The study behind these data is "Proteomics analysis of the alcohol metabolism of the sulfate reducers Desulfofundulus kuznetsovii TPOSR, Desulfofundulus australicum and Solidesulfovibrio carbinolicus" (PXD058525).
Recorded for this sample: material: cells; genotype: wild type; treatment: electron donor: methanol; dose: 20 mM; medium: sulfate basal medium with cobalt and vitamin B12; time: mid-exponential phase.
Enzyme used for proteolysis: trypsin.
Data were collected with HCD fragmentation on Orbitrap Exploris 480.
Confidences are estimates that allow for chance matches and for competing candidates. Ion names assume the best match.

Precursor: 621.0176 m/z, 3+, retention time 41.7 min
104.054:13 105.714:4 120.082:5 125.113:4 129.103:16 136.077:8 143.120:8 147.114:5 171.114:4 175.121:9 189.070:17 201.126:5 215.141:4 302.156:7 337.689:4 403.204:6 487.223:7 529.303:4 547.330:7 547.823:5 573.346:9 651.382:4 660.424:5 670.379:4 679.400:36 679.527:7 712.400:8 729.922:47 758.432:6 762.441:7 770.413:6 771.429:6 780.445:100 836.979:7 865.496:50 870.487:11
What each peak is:
- y_1 +R, 175.121
- y_4 +RLE, 573.346
- y_12^2, 679.400
- y_13^2 +T, 729.922
- y_14^2 +T, 780.445
- y_15^2 +I, 836.979
- y_16^2 +G, 865.496
- b_2 +MG, 189.070
- b_3 +I, 302.156
- b_4 +T, 403.204
- y_6-NH3, 770.413
- GI-CO internal, 143.120
- GI internal, 171.114
- SL internal, 201.126
- IT internal, 215.141
- imm. M, 104.054
Proposed peptide: MGITTGSLTVLVDRLER
Probability correct: 0.90
Mods: none
Monoisotopic mass: 1860.0139 Da
Mass error: +9.2 ppm
Intensity explained: 72%
Protein match: MarR family transcriptional regulator (C3Y92_13165, A0A4P6HNB4)
Position in protein: 56-72
Residues the ladder does not order: G6-D13, R14-E16